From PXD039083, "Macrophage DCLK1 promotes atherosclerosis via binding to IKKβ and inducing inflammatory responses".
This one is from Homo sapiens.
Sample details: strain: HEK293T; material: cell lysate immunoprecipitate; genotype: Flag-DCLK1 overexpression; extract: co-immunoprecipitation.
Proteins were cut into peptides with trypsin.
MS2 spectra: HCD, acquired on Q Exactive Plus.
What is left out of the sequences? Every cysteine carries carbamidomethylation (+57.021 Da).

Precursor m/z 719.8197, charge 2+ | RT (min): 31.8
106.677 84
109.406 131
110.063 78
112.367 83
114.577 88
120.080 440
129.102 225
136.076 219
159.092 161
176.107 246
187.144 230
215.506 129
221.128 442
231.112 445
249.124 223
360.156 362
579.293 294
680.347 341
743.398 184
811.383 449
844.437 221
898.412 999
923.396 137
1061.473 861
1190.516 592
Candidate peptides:
1. FTEYSMTSSVMR: 99%
Mods: none
Calculated monoisotopic mass: 1437.6268 Da
Precursor error: -1.4 ppm
Share of listed intensity explained: 74%
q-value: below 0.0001
Taxon: Homo sapiens
Order not shown by the fragments: F1-T2, S8-R12
Peak assignments:
* 120.080 = imm. F
* 136.076 = imm. Y
* 221.128 = a2
* 231.112 = b2-H2O
* 249.124 = b2
* 360.156 = b3-H2O
* 579.293 = y5
* 680.347 = y6
* 811.383 = y7
* 898.412 = y8
* 1061.473 = y9
* 1190.516 = y10